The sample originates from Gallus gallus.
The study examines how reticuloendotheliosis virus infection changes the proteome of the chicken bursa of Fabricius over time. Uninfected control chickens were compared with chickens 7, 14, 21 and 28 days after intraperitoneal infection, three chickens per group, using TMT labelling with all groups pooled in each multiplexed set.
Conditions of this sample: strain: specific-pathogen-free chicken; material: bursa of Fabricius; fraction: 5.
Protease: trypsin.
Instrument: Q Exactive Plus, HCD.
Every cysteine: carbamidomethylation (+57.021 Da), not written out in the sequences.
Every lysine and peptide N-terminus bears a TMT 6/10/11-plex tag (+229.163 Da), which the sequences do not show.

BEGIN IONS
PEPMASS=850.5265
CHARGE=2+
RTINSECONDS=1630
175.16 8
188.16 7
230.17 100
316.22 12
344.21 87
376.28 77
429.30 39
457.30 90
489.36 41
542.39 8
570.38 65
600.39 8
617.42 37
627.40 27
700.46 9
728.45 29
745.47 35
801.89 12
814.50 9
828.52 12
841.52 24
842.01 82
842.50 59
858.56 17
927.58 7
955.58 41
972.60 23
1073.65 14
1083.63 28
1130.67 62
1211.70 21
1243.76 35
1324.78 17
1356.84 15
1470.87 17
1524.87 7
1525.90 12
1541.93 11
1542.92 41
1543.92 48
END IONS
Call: NLLGTNIQQLK
Confidence in the match: 99%
PTMs: only the fixed ones; Formula: C70[13C]8H136N18[15N]2O21; Error: -0.8 ppm; Matched intensity: 86%; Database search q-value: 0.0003; Taxon: Gallus gallus; Neutral mass: 1699.038 Da; Residues the ladder does not order: none
Annotated peaks:
  230.17 cleaved tag
  316.22 a1
  344.21 b1
  376.28 y1
  429.30 a2
  457.30 b2
  489.36 y2
  542.39 a3
  570.38 b3
  600.39 y3-NH3
  617.42 y3
  627.40 b4
  700.46 a5
  728.45 b5
  745.47 y4
  814.50 a6
  841.52 prec-H2O++
  842.01 prec-NH3++
  842.50 b6
  858.56 y5
  927.58 a7
  955.58 b7
  972.60 y6
  1073.65 y7
  1083.63 b8
  1130.67 y8
  1211.70 b9
  1243.76 y9
  1324.78 b10
  1356.84 y10